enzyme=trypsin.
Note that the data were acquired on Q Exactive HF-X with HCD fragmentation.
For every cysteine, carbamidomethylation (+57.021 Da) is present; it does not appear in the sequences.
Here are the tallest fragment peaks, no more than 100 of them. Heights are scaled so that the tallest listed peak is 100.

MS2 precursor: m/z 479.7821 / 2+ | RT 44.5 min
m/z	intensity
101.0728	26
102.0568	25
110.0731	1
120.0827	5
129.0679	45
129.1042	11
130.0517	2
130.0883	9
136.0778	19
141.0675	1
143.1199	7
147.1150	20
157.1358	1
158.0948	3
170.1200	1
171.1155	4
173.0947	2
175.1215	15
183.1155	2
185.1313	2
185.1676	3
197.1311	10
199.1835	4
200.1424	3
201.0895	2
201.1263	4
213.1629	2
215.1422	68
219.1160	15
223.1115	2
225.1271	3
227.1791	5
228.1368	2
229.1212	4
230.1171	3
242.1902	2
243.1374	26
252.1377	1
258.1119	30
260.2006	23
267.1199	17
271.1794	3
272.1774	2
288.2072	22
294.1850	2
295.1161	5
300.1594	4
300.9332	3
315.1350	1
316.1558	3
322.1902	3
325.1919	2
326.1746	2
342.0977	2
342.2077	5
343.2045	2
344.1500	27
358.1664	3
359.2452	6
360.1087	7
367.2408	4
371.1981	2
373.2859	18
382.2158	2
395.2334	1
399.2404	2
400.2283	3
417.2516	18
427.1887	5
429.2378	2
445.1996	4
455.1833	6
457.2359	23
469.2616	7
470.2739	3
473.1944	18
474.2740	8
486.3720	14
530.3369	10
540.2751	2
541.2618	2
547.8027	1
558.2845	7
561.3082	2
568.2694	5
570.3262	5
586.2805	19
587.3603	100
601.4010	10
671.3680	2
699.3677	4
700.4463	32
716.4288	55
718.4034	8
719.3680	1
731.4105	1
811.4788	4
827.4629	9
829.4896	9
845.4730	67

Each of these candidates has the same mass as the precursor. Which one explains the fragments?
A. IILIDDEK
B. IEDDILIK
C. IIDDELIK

Candidate B. Matching b and y ions: 3 for A, 12 for B and 9 for C.

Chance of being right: 99%
Marked peaks: imm E = 102.0568 | y1-H2O = 129.1042 | y1-NH3 = 130.0883 | y1 = 147.1150 | a2 = 215.1422 | b2-H2O = 225.1271 | y2-H2O = 242.1902 | b2 = 243.1374 | y2 = 260.2006 | int EDD-H2O = 342.0977 | int DIL = 342.2077 | int DDI = 344.1500 | b3 = 358.1664 | int EDD = 360.1087 | y3 = 373.2859 | a4 = 445.1996 | b4-H2O = 455.1833 | int DDIL = 457.2359 | b4 = 473.1944 | y4 = 486.3720 | a5 = 558.2845 | b5-H2O = 568.2694 | b5 = 586.2805 | y5 = 601.4010 | a6 = 671.3680 | b6 = 699.3677 | y6 = 716.4288 | y7-H2O = 827.4629 | y7 = 845.4730